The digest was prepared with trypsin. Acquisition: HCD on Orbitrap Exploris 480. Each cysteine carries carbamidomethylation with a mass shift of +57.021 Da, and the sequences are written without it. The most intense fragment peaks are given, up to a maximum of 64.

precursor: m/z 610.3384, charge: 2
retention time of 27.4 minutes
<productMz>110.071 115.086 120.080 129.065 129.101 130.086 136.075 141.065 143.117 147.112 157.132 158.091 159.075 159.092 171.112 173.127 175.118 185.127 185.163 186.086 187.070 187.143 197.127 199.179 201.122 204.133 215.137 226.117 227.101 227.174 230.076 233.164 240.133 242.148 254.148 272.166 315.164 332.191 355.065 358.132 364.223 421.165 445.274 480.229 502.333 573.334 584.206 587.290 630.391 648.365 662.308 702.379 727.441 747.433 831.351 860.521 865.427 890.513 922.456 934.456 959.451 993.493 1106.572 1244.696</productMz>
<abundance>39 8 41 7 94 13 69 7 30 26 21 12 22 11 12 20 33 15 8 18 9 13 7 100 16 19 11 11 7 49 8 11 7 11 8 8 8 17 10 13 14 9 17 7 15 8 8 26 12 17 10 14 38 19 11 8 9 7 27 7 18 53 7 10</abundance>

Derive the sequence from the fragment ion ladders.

The precursor appears at m/z 610.3384 with charge 2+; its neutral mass is 1218.662 Da.

The y ions, taken from the C-terminus, build up from water plus a proton (19.018):
y1 147.112: +128.094 = K
y2 204.133: +57.021 = G
y3 332.191: +128.058 = Q
y4 445.274: +113.083 = L/I
y5 573.334: +128.060 = Q
y6 702.379: +129.045 = E
y7 865.427: +163.048 = Y
y8 922.456: +57.029 = G
y9 993.493: +71.037 = A
y10 1106.572: +113.079 = L/I
The whole peptide (MH+) lies 113.10 above the last y ion, matching L/I

Matched peptide: LLAGYEQLQGK. Calculated mass: 1218.661 Da. Telling L from I takes more than these masses.

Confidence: 99%
Peak annotations: y1-H2O at 129.10, y1-NH3 at 130.09, imm. Y at 136.08, y1 at 147.11, a2 at 199.18, y2 at 204.13, b2 at 227.17, int(LAG) at 242.15, y3-NH3 at 315.16, y3 at 332.19, y4 at 445.27, y5 at 573.33, y6 at 702.38, y7 at 865.43, y8 at 922.46, y9 at 993.49, y10 at 1106.57